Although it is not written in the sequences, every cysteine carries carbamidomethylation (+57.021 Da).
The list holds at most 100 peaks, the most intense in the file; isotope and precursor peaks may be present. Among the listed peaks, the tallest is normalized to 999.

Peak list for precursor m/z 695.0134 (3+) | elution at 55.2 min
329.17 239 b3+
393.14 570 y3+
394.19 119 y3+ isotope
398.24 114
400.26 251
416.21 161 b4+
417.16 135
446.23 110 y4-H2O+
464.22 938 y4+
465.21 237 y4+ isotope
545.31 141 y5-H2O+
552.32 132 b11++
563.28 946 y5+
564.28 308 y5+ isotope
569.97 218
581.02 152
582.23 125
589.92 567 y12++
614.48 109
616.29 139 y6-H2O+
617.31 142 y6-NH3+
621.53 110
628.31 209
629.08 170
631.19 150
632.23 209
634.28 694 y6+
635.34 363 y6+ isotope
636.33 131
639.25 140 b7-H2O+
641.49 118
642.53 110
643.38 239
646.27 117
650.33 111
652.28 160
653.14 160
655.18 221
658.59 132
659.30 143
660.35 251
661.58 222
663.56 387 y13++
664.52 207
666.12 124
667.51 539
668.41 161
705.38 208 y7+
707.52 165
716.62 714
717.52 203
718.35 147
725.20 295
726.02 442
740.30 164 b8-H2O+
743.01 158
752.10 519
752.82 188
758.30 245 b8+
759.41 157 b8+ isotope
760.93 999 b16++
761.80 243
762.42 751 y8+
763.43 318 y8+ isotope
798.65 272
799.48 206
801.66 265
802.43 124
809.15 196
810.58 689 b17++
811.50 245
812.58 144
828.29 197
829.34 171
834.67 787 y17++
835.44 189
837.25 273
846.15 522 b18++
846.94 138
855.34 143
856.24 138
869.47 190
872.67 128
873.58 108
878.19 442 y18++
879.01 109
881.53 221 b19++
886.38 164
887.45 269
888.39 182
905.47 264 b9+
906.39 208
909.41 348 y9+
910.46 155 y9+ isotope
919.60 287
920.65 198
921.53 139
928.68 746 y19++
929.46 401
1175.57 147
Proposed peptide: VQTSPSGTFPTAFGAAVAAM[Oxidation]R
Assignment confidence: high, 99%
Molecular formula: C91H143N25O29S; Theoretical neutral mass: 2082.0204 Da; Backbone bonds with an ion: 14 of 20; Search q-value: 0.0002; Protein match: Mitochondrial carrier protein (TCDM_00031, V5BT68); Protein's organism: Trypanosoma cruzi

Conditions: Biological source: Trypanosoma cruzi Dm28c. The sample: strain: Dm28c; genotype: wild type. Proteolysis: trypsin. These spectra were measured on LTQ Orbitrap XL ETD. Expect fragment mass errors of up to 0.5 m/z.